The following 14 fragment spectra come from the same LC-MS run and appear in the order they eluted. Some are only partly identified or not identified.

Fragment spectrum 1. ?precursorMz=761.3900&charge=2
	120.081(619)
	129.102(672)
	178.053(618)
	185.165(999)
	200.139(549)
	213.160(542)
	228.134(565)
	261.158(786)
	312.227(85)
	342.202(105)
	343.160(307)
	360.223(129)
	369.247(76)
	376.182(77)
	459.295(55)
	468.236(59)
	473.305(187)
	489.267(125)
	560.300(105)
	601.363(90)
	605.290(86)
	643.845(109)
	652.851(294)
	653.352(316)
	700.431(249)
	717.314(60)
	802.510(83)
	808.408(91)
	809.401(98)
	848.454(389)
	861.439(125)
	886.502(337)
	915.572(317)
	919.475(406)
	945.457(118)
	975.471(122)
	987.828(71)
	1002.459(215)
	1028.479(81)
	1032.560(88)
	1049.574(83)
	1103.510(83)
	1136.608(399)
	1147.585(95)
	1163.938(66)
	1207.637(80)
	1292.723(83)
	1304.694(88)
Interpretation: SEPASYWVQLVNK at M+1 (confidence 99%)
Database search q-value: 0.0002
Residues whose order the peaks leave open: S1-E2, N12-K13
Peaks accounted for:
* 261.16 = y2
* 360.22 = y3
* 473.31 = y4
* 601.36 = y5
* 700.43 = y6
* 886.50 = y7
* 1049.57 = y8
* 1136.61 = y9
* 1207.64 = y10
* 1304.69 = y11
* 652.85 = y11 2+
* 129.10 = y1-H2O
* 342.20 = y6-NH3 2+
* 1032.56 = y8-NH3
* 560.30 = y9-NH3 2+
* 643.85 = y11-H2O 2+
* 653.35 = y11 2+ isotope

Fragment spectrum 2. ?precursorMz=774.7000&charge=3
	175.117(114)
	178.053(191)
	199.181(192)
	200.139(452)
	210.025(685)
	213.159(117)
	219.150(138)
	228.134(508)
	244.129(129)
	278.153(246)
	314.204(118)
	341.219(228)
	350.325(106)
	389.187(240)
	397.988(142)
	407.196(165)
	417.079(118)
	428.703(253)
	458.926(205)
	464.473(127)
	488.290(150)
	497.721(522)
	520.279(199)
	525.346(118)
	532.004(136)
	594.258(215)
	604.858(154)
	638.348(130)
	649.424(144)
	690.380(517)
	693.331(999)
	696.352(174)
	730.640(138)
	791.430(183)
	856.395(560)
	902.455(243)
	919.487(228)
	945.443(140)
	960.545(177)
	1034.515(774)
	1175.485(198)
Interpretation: NGHAVDVYSC[Carbamidomethyl]ALDQTGLLEMK at M+1 (confidence 99%)
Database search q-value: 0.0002
Residues whose order the peaks leave open: N1-D6, S9-L12, G16-L17, M20-K21
Peaks accounted for:
* 278.15 = y2
* 407.20 = y3
* 520.28 = y4
* 690.38 = y6
* 791.43 = y7
* 919.49 = y8
* 1034.52 = y9
* 594.26 = b6
* 693.33 = b7
* 856.40 = b8
* 428.70 = b8 2+
* 389.19 = y3-H2O
* 902.46 = y8-NH3

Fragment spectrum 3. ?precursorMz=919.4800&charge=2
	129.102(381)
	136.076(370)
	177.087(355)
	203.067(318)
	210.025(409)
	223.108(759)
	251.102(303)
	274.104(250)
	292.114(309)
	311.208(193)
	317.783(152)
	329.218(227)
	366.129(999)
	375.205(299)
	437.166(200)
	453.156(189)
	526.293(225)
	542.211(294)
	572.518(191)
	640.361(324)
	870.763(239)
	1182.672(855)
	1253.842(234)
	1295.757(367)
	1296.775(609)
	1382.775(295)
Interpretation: SKLPDVNLTTLISYDSA at M+1 (confidence 90%)
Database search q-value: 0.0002
Residues whose order the peaks leave open: S1-L3, P4-V6, N7-L11, S13-Y14, S16-A17
Peaks accounted for:
* 177.09 = y2
* 292.11 = y3
* 542.21 = y5
* 329.22 = b3
* 640.36 = b6
* 1182.67 = b11
* 1295.76 = b12
* 274.10 = y3-H2O
* 437.17 = y4-H2O
* 311.21 = b3-H2O
* 526.29 = b10-H2O 2+
* 203.07 = internal-DS
* 223.11 = internal-SY-CO
* 251.10 = internal-SY
* 366.13 = internal-SYD
* 136.08 = imm. Y

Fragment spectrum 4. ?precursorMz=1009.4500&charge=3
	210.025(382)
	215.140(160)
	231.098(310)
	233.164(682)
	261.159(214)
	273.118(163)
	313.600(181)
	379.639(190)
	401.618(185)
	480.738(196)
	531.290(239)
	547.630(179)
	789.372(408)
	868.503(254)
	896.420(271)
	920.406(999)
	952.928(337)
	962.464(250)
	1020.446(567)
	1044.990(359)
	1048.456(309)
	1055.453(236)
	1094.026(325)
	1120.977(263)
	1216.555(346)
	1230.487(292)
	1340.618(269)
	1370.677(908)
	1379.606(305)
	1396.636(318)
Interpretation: ESYSEDIVHELQSETTEQMEENLER at M+1 (confidence 60%)
Peaks accounted for:
* 531.29 = y4
* 789.37 = y6
* 920.41 = y7
* 1048.46 = y8
* 1379.61 = y11
* 1396.64 = y23-NH3 2+

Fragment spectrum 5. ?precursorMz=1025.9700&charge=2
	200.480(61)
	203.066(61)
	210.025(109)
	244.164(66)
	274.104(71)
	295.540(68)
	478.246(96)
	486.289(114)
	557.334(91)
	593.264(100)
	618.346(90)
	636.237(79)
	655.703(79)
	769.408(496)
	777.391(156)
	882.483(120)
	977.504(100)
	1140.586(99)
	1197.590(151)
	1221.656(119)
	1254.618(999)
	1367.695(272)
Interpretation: SDAMDYIGGYTVALDMTAR at M+1 (confidence 99%)
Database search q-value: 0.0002
Residues whose order the peaks leave open: S1-D2, M4-Y6, T11-V12, A13-L14, M16-R19
Peaks accounted for:
* 478.25 = y4
* 593.26 = y5
* 777.39 = y7
* 977.50 = y9
* 1140.59 = y10
* 1197.59 = y11
* 1254.62 = y12
* 1367.70 = y13
* 203.07 = b2
* 274.10 = b3

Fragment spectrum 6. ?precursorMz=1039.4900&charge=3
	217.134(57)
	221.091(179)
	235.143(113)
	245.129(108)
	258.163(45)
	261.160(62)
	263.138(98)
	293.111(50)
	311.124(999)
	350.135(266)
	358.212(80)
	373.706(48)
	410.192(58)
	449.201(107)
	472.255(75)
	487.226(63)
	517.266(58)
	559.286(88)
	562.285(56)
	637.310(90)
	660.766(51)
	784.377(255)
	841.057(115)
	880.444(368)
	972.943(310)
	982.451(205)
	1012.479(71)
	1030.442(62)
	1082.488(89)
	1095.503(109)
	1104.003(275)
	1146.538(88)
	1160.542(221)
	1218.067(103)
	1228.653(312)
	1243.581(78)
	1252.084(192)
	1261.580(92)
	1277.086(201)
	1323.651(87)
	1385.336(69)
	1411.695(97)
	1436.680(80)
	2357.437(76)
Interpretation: EIAHWFKQEEIN[Deamidated]DYASPFINSWVYE (confidence 75%); else EIAHWFKQEEINDYASPFINSWVYE at M+1 (confidence 10%)
The 1 Da shift has two readings: isotope or deamidation.
Peaks accounted for for the first candidate:
* 311.12 = y2
* 410.19 = y3
* 637.31 = b5
* 784.38 = b6
* 1411.70 = b11
* 1104.00 = b18 2+
* 1160.54 = b19 2+
* 293.11 = y2-H2O
* 972.94 = b16-H2O 2+
* 1095.50 = b18-NH3 2+
* 1252.08 = b21-H2O 2+
* 217.13 = internal-PF-CO
* 235.14 = internal-VY-CO
* 245.13 = internal-PF
* 261.16 = internal-FI
* 263.14 = internal-VY
* 350.14 = internal-DYA
* 358.21 = internal-PFI
* 472.26 = internal-PFIN
* 559.29 = internal-PFINS

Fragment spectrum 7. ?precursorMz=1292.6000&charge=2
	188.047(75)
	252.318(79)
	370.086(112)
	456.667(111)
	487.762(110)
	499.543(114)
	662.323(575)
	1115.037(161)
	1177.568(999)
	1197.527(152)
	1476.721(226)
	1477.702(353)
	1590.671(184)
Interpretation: SEADLGQC[Carbamidomethyl]FVAIDPEAFAPGFADR at M+1 (confidence 60%)
Peaks accounted for:
* 662.32 = y6
* 1177.57 = y11
* 1476.72 = y14

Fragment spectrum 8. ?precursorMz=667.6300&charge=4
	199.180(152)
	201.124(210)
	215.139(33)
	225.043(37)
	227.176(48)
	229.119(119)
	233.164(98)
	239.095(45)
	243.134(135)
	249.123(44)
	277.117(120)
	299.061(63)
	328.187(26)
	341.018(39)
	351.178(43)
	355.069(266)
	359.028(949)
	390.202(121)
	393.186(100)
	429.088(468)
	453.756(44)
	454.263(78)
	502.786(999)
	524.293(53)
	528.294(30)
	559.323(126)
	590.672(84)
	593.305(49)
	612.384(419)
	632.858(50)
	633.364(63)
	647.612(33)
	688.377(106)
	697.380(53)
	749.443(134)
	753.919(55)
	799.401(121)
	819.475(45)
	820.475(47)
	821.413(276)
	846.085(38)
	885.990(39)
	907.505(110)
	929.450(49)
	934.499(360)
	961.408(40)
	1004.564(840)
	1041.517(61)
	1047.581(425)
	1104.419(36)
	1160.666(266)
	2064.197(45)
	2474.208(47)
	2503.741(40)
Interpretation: DLLVDHQIILLEFIPSAHPNILR at M+1 (confidence 99%)
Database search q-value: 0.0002
Residues whose order the peaks leave open: D1-L2, L3-Q7, P19-R23
Peaks accounted for:
* 612.38 = y5
* 749.44 = y6
* 820.48 = y7
* 907.51 = y8
* 454.26 = y8 2+
* 1004.56 = y9
* 502.79 = y9 2+
* 559.32 = y10 2+
* 632.86 = y11 2+
* 697.38 = y12 2+
* 753.92 = y13 2+
* 229.12 = b2
* 821.41 = b7
* 934.50 = b8
* 1047.58 = b9
* 524.29 = b9 2+
* 1160.67 = b10
* 688.38 = y12-H2O 2+
* 201.12 = a2
* 199.18 = internal-LL-CO
* 215.14 = internal-LE-CO
* 227.18 = internal-LL
* 243.13 = internal-LE
* 249.12 = internal-EF-CO
* 277.12 = internal-EF
* 328.19 = internal-LVD
* 390.20 = internal-LEF
* 393.19 = internal-PSAH
* 633.36 = y11 2+ isotope

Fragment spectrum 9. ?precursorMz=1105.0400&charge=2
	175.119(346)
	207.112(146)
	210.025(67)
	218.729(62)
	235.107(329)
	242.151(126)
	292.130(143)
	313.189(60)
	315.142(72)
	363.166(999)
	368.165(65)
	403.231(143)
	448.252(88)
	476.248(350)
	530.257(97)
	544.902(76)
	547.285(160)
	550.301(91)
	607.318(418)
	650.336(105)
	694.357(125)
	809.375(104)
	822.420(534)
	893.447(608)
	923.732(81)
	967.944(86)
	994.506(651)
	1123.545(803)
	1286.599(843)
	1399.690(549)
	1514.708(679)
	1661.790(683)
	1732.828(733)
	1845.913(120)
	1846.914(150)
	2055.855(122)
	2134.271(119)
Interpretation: AYQIAFDLYETASQGFLDR at M+1 (confidence 99%)
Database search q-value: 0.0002
Residues whose order the peaks leave open: A1-Y2, S13-Q14, L17-D18
Peaks accounted for:
* 175.12 = y1
* 403.23 = y3
* 550.30 = y4
* 607.32 = y5
* 822.42 = y7
* 893.45 = y8
* 994.51 = y9
* 1123.55 = y10
* 1286.60 = y11
* 1399.69 = y12
* 1514.71 = y13
* 1661.79 = y14
* 1732.83 = y15
* 1845.91 = y16
* 235.11 = b2
* 363.17 = b3
* 476.25 = b4
* 547.29 = b5
* 694.36 = b6
* 809.38 = b7
* 530.26 = b5-NH3
* 207.11 = a2
* 448.25 = a4
* 242.15 = internal-QI
* 292.13 = internal-YQ
* 313.19 = internal-QIA
* 1846.91 = y16 isotope

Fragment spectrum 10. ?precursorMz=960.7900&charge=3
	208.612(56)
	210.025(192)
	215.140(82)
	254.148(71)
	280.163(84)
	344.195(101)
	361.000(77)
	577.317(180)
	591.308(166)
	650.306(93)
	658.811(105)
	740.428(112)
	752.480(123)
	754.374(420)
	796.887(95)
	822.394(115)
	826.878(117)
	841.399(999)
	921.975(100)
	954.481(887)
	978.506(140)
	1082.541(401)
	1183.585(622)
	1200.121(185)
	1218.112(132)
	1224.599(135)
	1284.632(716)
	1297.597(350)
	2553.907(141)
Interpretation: FKN[Deamidated]GELFDDWETLTTQLSYSTLDR (confidence 80%); else FKNGELFDDWETLTTQLSYSTLDR at M+1 (confidence 10%)
The 1 Da shift has two readings: isotope or deamidation.
Peaks accounted for for the first candidate:
* 591.31 = y5
* 754.37 = y6
* 841.40 = y7
* 954.48 = y8
* 1082.54 = y9
* 1183.59 = y10
* 1284.63 = y11
* 215.14 = internal-TL

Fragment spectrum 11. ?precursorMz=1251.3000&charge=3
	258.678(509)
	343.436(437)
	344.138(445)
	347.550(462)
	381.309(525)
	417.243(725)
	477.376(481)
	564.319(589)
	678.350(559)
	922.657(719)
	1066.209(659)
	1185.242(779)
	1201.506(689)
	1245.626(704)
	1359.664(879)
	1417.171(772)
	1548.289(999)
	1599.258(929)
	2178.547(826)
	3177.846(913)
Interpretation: VVDELTNELSYIKDQITTTEVNMSHIVNFGVNK at M+1 (confidence 35%); else VVDELTN[Deamidated]ELSYIKDQITTTEVNMSHIVNFGVNK (confidence 15%)
The 1 Da shift has two readings: isotope or deamidation.
Peaks accounted for for the first candidate:
* 417.24 = y4
* 564.32 = y5
* 678.35 = y6
* 1245.63 = y11
* 1359.66 = y12

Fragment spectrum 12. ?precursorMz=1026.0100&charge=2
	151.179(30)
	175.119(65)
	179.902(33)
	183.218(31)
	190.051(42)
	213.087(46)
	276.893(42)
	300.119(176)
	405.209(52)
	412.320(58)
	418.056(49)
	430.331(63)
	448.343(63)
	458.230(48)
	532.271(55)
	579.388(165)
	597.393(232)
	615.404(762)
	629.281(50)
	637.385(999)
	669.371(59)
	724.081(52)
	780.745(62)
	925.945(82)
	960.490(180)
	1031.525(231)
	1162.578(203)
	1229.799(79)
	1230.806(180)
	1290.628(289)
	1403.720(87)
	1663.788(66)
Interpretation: ISPDSFIQMAYQLAFYR at M+1 (confidence 90%)
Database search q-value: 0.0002
Residues whose order the peaks leave open: I1-F6, Y11-Q12, L13-Y16
Peaks accounted for:
* 175.12 = y1
* 669.37 = y5
* 960.49 = y7
* 1031.53 = y8
* 1162.58 = y9
* 1290.63 = y10
* 1403.72 = y11
* 629.28 = b6-H2O
* 300.12 = internal-SPD

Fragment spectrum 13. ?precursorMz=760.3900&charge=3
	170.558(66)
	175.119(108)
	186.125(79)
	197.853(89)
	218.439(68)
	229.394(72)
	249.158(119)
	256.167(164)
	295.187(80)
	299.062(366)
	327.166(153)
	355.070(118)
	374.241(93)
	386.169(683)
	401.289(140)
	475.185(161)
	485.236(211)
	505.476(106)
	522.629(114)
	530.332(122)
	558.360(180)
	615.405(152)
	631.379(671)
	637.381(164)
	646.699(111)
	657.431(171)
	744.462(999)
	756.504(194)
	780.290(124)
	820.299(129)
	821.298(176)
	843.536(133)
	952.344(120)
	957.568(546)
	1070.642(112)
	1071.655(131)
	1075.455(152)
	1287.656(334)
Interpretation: AALPDFDSEEMINVLTELLR at M+3 (confidence 99%)
Residues whose order the peaks leave open: A1-L3, P4-E10
Peaks accounted for:
* 175.12 = y1
* 401.29 = y3
* 530.33 = y4
* 631.38 = y5
* 744.46 = y6
* 843.54 = y7
* 957.57 = y8
* 1070.64 = y9
* 256.17 = b3
* 1075.46 = b10
* 475.19 = internal-PDFD

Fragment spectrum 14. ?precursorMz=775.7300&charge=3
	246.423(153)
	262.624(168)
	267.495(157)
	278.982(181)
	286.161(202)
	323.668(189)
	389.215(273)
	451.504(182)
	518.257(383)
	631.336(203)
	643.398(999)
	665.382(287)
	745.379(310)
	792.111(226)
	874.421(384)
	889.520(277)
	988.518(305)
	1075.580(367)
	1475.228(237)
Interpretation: SPFLLAFIADMMLENIENQK at M+1 (confidence 90%)
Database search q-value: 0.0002
Residues whose order the peaks leave open: S1-I8, A9-D10, M11-L13, N18-K20
Peaks accounted for:
* 389.22 = y3
* 518.26 = y4
* 631.34 = y5
* 745.38 = y6
* 874.42 = y7
* 889.52 = b8
* 1075.58 = b10

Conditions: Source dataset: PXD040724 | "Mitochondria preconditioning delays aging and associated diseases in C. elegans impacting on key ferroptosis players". The sample material stems from Caenorhabditis elegans. Sample conditions: material: whole worms; extract: tryptic digest of worm lysate. enzyme=trypsin. Measured on Q Exactive.